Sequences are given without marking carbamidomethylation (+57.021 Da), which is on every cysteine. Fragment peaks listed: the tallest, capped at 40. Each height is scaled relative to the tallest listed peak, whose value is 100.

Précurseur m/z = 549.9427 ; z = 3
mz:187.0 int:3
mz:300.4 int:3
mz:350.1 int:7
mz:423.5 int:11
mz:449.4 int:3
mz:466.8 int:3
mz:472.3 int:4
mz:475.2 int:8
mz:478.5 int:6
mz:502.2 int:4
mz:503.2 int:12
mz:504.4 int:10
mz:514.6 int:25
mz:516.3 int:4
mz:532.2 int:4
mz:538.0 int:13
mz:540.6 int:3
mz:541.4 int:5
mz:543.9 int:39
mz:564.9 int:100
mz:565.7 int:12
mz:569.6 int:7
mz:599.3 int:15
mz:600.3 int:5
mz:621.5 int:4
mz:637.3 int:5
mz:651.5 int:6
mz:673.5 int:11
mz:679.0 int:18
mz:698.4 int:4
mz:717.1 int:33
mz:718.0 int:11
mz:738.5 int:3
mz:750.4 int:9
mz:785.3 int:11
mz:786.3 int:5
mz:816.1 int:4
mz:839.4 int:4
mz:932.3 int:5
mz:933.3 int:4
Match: QYDLPADFVSSHIR, 0.99
Theoretical neutral mass: 1646.8053 Da
Precursor error: +0.6 ppm
Bond coverage: 6 of 13
Order not fixed by the main ion series: Q1-Y2, P5-D7, S10-R14
Identified fragments:
y5	599.3
y6 +V	698.4
y7 2+ +F	423.5
y10 2+ +PAD	564.9
y11 2+ +L	621.5
y12 2+ +D	679.0
b4-H2O	502.2
b4-NH3	503.2
b7-H2O	785.3
b8-H2O	932.3
b8-H2O 2+	466.8
p-H2O 3+	543.9
b7-H2O isotope	786.3
b8-H2O isotope	933.3

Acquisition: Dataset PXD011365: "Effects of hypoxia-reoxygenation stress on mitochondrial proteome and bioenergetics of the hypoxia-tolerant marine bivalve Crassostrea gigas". Derived from Magallana gigas. The sample: material: gill mitochondria; extract: phosphoprotein-enriched mitochondrial proteins. The sample was digested using trypsin. Low-resolution MS/MS; allow 0.5 m/z on fragment masses.